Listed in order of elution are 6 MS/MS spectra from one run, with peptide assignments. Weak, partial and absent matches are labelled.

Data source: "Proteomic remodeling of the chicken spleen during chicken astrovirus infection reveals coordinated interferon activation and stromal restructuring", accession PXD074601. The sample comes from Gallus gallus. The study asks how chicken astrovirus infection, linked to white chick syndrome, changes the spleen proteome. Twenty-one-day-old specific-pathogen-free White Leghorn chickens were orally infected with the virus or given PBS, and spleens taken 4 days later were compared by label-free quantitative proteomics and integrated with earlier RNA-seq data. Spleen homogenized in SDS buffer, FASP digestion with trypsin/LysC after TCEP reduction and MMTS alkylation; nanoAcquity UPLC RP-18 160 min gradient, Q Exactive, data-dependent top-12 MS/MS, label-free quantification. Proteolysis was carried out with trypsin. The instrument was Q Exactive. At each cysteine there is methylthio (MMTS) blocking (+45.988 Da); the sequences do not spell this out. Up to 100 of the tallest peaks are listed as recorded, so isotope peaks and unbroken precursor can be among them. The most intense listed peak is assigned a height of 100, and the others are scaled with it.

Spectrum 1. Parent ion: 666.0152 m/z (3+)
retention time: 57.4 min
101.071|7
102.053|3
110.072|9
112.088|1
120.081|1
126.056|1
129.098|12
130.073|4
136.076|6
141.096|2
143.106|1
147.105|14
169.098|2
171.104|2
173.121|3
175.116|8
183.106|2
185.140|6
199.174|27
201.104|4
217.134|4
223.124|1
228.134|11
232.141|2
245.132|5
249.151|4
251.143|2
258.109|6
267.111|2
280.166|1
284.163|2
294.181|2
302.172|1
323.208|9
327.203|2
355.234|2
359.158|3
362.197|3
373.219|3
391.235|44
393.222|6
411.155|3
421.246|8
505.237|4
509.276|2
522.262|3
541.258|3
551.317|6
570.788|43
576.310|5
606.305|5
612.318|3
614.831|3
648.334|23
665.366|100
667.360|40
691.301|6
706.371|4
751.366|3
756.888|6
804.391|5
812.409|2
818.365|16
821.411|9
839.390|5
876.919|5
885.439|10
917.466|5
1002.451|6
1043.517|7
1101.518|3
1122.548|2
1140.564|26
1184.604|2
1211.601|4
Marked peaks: 570.788 -> y(10)++, 1140.564 -> y(10), 818.365 -> y(7), 885.439 -> y(16)++, 821.411 -> y(15)++, 323.208 -> PPK internal, 175.116 -> y(1), 1043.517 -> y(9), 101.071 -> imm Q, 756.888 -> y(14)++, 876.919 -> y(16)-NH3++, 606.305 -> y(11)++, 130.073 -> y(2)-NH3++, 1211.601 -> y(11), 505.237 -> y(4), 706.371 -> y(13)++, 359.158 -> QET internal, 522.262 -> y(9)++, 355.234 -> b(3), 1122.548 -> y(10)-H2O, 812.409 -> y(15)-H2O++, 284.163 -> TSL-H2O internal, 302.172 -> TSL internal, 112.088 -> imm R-NH3
Peptide call: IIQETSLAPPKPSEN(deam)NTR, fair; else IIQETSLAPPKPSENN(deam)TR, speculative

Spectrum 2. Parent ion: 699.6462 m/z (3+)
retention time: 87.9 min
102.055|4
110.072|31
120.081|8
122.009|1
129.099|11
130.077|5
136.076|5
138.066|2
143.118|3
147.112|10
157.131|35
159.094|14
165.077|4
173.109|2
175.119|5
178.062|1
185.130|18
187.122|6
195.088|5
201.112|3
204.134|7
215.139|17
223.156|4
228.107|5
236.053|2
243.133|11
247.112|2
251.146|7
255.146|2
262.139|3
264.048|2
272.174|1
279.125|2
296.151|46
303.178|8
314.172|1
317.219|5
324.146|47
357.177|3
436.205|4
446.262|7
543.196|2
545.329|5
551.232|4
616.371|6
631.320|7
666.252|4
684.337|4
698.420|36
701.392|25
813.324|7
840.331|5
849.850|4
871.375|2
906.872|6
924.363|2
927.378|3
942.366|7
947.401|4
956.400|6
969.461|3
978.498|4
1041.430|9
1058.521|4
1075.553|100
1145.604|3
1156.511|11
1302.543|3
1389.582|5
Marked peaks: 157.131 -> a(2), 110.072 -> imm H, 185.130 -> b(2), 147.112 -> y(1), 1041.430 -> y(9), 120.081 -> imm F, 942.366 -> y(8), 813.324 -> y(7), 956.400 -> y(17)++, 906.872 -> y(16)++, 1389.582 -> y(12), 849.850 -> y(15)++, 102.055 -> imm E, 551.232 -> y(5), 436.205 -> y(4), 666.252 -> y(6), 947.401 -> y(17)-H2O++, 262.139 -> y(2), 1302.543 -> y(11), 924.363 -> y(8)-H2O
Peptide call: AIVNN(deam)GHSFNVEFDDSSDK at M+1, good
Calculated monoisotopic mass: 2094.9130 Da

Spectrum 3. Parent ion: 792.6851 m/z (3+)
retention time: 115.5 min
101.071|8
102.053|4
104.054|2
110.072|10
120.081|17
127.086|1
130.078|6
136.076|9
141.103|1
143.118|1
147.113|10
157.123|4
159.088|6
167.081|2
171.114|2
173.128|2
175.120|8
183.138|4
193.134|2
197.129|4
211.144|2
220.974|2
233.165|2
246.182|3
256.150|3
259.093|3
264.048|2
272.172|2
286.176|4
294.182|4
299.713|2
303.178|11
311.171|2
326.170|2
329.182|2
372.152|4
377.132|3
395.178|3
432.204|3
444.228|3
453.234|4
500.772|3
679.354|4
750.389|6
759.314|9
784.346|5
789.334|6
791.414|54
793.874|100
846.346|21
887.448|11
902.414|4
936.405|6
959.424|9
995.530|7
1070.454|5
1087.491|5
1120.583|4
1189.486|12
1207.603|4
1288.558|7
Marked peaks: 846.346 -> y(8), 120.081 -> imm F, 1189.486 -> b(11), 110.072 -> imm H, 147.113 -> y(1), 959.424 -> y(9), 759.314 -> y(7), 136.076 -> imm Y, 101.071 -> imm Q, 1288.558 -> b(12), 789.334 -> b(7), 1070.454 -> y(10)-NH3, 1087.491 -> y(10), 902.414 -> b(8), 432.204 -> b(3), 395.178 -> y(3), 246.182 -> y(2), 329.182 -> QIS internal, 311.171 -> QIS-H2O internal
Peptide call: FFHN(deam)GNAIDDGVQISGSGYCVK at M+1, fair; else FFHNGN(deam)AIDDGVQISGSGYCVK at M+1, speculative

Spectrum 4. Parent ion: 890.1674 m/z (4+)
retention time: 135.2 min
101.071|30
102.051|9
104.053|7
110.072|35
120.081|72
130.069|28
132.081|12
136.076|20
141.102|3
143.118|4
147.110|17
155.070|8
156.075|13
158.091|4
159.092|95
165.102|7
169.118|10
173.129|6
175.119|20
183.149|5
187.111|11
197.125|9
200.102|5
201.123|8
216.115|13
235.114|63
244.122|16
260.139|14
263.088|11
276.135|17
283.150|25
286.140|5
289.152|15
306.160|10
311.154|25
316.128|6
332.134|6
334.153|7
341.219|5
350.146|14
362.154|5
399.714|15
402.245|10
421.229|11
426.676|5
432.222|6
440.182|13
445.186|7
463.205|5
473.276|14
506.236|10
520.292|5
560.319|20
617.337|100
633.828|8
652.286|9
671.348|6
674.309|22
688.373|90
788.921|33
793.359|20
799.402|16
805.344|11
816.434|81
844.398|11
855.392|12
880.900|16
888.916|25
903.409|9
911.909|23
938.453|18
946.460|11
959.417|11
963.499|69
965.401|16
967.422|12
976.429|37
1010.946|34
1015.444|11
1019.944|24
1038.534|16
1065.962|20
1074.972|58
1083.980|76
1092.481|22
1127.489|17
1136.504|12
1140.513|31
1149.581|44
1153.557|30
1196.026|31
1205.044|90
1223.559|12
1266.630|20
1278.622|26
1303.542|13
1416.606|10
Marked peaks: 617.337 -> y(6), 159.092 -> imm W, 688.373 -> y(7), 1205.044 -> b(21)++, 816.434 -> y(8), 1083.980 -> b(19)++, 120.081 -> imm F, 963.499 -> y(9), 1074.972 -> b(19)-H2O++, 1149.581 -> y(10), 976.429 -> b(17)++, 110.072 -> imm H, 1010.946 -> b(18)-H2O++, 1196.026 -> b(21)-H2O++, 1140.513 -> b(20)++, 101.071 -> imm Q, 1278.622 -> y(11), 1019.944 -> b(18)++, 911.909 -> b(16)++, 560.319 -> y(5), 175.119 -> y(1), 276.135 -> FQ internal, 799.402 -> y(8)-NH3, 399.714 -> y(8)-H2O++, 473.276 -> y(4), 350.146 -> b(3), 967.422 -> b(17)-H2O++, 946.460 -> y(9)-NH3, 402.245 -> y(3), 306.160 -> WF-CO internal, 903.409 -> b(16)-NH3++, 334.153 -> WF internal, 104.053 -> imm M, 316.128 -> EW internal, 332.134 -> b(3)-H2O, 671.348 -> y(7)-NH3, 426.676 -> b(8)++, 200.102 -> QA internal, 158.091 -> y(1)-NH3
Peptide call: HPN(deam)GSQETIMLNHTFNESQIEWFQAGSALNR, good
Calculated monoisotopic mass: 3556.6430 Da
Precursor mass error: -0.7 ppm

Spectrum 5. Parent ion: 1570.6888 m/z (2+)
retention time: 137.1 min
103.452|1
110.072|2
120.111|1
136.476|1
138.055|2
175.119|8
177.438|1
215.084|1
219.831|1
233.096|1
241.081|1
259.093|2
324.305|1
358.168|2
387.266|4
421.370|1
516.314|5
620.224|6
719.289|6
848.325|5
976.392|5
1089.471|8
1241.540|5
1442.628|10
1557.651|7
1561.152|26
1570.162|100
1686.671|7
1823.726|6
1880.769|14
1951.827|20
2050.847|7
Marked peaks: 1561.152 -> parent-H2O++, 1951.827 -> y(17), 1880.769 -> y(16), 1442.628 -> y(12), 175.119 -> y(1), 1089.471 -> b(9), 1686.671 -> y(14), 1557.651 -> y(13), 620.224 -> b(5), 719.289 -> b(6), 1823.726 -> y(15), 976.392 -> b(8), 1241.540 -> y(10), 516.314 -> y(4), 848.325 -> b(7), 387.266 -> y(3), 259.093 -> EE internal, 110.072 -> imm H, 215.084 -> b(2)-H2O, 233.096 -> b(2), 241.081 -> EE-H2O internal
Peptide call: MTEEEVEQLVAGHEDSNGCINYEELVR at M+1, firm
Calculated monoisotopic mass: 3138.3580 Da

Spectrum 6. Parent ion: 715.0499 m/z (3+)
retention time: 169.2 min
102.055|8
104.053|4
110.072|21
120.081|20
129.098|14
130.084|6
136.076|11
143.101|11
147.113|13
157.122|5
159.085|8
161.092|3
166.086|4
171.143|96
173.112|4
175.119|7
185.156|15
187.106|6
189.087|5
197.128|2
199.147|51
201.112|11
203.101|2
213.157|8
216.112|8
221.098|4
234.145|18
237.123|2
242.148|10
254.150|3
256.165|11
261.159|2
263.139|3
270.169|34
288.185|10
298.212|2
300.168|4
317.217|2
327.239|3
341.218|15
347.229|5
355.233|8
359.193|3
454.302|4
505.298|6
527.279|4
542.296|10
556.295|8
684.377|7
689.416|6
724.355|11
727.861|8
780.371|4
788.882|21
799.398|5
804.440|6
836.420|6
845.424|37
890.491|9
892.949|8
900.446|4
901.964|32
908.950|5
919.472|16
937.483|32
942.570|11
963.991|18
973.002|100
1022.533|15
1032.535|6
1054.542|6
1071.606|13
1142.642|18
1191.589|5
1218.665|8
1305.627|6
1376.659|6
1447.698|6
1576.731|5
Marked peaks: 973.002 -> y(19)++, 199.147 -> b(2), 845.424 -> y(16)++, 901.964 -> y(17)++, 937.483 -> y(18)++, 788.882 -> y(15)++, 110.072 -> imm H, 234.145 -> y(2), 963.991 -> y(19)-H2O++, 1022.533 -> y(20)++, 341.218 -> b(4), 1071.606 -> b(11)-H2O, 147.113 -> y(1), 724.355 -> y(14)++, 256.165 -> AAL internal, 242.148 -> VAA internal, 892.949 -> y(17)-H2O++, 727.861 -> b(14)++, 102.055 -> imm E, 355.233 -> VAAL internal, 1376.659 -> y(13), 130.084 -> y(1)-NH3, 804.440 -> y(8), 836.420 -> y(16)-H2O++, 1305.627 -> y(12), 689.416 -> y(7), 505.298 -> y(5), 1054.542 -> y(10), 1447.698 -> y(14), 347.229 -> y(3), 1576.731 -> y(15), 1191.589 -> y(11), 780.371 -> y(15)-NH3++, 454.302 -> b(5), 359.193 -> GTLS internal, 298.212 -> ALI internal
Peptide call: VVAALIEAANHIDDIAGTLSK with a sodium ion in place of a proton (+21.982 Da) (unlocalised), good